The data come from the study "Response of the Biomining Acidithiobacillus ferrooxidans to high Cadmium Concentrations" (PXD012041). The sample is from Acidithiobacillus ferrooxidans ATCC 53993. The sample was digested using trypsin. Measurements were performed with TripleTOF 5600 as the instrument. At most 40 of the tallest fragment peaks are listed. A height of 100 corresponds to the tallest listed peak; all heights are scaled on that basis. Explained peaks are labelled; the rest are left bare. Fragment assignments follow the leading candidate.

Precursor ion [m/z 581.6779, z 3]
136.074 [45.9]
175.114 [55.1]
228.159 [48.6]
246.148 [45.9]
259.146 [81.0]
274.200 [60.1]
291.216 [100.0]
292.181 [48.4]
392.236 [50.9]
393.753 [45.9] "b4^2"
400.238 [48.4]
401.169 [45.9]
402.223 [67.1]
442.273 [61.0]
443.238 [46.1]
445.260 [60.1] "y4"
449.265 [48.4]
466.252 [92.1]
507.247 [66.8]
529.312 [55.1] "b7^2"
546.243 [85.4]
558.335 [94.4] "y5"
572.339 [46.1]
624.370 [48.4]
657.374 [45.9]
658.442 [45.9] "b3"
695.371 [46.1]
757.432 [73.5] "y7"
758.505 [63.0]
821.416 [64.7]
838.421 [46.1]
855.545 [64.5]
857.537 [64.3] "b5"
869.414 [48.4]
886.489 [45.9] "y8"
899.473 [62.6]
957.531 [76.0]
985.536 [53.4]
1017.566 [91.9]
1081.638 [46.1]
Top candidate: (+144.10)-K(+144.10)LQQAEAQLAQAR
Confidence: confident
Calculated monoisotopic mass: 1742.0043 Da
Explained intensity: 20%
Bond coverage: 7 of 12
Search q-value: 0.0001
Protein match: Multidrug transporter (DN052_12920, A0A2W1KD26)
Residues: 99-111
Residues whose order the peaks leave open: K1-Q3, A10-R13